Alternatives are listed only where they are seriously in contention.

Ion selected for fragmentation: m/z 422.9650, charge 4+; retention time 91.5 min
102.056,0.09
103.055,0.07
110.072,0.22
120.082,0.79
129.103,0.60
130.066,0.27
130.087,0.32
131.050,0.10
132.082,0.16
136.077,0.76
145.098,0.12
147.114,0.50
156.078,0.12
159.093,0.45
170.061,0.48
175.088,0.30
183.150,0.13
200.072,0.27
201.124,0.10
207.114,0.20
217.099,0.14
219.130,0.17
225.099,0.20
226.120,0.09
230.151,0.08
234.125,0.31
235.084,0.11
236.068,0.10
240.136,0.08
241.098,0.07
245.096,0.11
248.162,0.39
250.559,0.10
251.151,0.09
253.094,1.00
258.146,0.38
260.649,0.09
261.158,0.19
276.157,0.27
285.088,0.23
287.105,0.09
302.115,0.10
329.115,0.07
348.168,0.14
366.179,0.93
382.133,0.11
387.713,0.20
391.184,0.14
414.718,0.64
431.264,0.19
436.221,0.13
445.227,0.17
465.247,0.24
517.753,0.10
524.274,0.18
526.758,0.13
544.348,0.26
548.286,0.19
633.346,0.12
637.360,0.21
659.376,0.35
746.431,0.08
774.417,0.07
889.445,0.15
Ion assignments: 253.094 b2; 366.179 b3; 120.082 F immonium; 136.077 Y immonium; 129.103 y1-H2O; 147.114 y1; 248.162 y2; 130.087 y1-NH3; 465.247 b4; 110.072 H immonium; 637.360 y5; 225.099 a2; 387.713 y6^2+; 548.286 b5-H2O; 524.274 y4; 445.227 y7^2+; 889.445 y7; 348.168 b3-H2O; 526.758 y8^2+; 436.221 y7-H2O^2+; 235.084 b2-H2O; 201.124 VT internal; 517.753 y8-H2O^2+; 102.056 E immonium; 251.151 HL internal; 230.151 y2-H2O; 774.417 y6
Candidate: DHLVTAYN[Deamidated]HLFETK (prob. 99%)
PTMs: deamidation on N8 | Molecular formula: C77H113N19O24 | Calculated monoisotopic mass: 1687.8206 Da | Matched intensity: 53% | Bond coverage: 10 of 13 | From protein: Peptidyl-prolyl cis-trans isomerase FKBP3 (FKBP3, Q00688) | Organism: Homo sapiens | Measured neutral mass: 1687.831 Da

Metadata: This one is from Homo sapiens. Proteolytic enzyme: trypsin. Fragmentation type: HCD.